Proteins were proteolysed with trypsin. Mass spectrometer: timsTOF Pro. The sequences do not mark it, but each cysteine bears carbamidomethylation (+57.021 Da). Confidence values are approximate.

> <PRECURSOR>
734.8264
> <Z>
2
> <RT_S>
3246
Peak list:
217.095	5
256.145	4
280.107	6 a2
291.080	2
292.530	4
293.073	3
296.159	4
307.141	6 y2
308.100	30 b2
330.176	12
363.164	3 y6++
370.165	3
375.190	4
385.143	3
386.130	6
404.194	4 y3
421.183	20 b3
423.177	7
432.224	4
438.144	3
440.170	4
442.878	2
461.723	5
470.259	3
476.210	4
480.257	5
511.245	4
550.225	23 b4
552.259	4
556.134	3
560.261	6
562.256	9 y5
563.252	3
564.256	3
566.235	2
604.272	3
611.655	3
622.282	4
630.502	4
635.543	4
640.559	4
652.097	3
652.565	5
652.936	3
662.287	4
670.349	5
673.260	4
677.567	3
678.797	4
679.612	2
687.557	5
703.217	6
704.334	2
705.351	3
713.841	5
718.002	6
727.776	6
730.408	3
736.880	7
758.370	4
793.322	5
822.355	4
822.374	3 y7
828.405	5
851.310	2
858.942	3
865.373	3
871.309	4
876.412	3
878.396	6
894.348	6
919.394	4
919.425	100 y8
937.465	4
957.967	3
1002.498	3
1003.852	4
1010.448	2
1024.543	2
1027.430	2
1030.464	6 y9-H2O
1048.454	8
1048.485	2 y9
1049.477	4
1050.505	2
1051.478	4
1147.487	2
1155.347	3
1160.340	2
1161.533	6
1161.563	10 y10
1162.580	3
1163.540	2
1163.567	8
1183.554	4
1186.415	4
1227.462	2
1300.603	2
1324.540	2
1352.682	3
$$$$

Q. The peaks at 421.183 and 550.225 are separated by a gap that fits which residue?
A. The two peaks differ by 129.042; this matches glutamate (E), residue mass 129.043.

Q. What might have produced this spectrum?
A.
* FCLEPPYTGPCK (confident, 99%)